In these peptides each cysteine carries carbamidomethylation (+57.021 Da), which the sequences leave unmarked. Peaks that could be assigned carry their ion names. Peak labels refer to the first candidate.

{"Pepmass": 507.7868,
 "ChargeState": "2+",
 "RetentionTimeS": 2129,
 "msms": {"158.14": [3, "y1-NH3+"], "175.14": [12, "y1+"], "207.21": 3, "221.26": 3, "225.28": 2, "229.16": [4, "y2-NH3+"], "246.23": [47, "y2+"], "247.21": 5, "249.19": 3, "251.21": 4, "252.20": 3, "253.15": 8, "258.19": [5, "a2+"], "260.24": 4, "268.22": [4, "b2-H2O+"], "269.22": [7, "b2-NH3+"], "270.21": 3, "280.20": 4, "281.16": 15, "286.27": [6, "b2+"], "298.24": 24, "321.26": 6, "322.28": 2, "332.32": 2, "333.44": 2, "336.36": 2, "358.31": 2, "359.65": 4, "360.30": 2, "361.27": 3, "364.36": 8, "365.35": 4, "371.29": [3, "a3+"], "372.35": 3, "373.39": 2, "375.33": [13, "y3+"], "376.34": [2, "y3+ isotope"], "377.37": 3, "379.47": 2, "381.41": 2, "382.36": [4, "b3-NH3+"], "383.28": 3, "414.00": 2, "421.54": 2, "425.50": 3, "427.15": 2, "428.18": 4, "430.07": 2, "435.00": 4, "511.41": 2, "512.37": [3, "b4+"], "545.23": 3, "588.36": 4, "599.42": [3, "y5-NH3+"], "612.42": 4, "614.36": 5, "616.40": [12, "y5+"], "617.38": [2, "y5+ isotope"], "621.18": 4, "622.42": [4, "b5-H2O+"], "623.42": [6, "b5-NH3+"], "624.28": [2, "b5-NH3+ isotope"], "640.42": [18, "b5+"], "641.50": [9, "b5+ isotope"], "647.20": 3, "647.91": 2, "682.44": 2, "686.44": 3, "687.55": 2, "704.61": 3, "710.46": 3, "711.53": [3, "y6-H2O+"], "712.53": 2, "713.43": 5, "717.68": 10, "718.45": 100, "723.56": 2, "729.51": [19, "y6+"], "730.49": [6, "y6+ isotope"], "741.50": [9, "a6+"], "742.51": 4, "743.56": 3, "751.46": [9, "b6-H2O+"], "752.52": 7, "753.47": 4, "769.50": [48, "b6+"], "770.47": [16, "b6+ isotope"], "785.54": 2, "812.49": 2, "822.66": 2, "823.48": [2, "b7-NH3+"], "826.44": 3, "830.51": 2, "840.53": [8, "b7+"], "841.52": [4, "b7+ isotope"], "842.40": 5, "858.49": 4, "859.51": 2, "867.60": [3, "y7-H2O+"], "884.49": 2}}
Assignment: ERLIQEAR
Chance of being right: 0.99
Not ruled out: n/a
Precursor mass error: -2.7 ppm
Bonds covered: 6 of 7
Source protein: Microtubule-binding protein (B9G79_12885, A0A1Z3NAC3)
Residues: 109-116
Protein's organism: Bdellovibrio bacteriovorus
Precursor neutral mass: 1013.559 Da
Stretches of unproven order: E1-R2

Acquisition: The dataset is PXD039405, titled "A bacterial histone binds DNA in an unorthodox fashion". Sample details: organism: Bdellovibrio bacteriovorus; material: cells; extract: sucrose gradient top fraction (soluble cytosolic proteins); method: LTQ Orbitrap Velos, CID, 120 min stepped gradient. Peptides were generated by digestion with trypsin. Fragmentation method: CID. Fragment masses are of low resolution, good to about 0.5 m/z.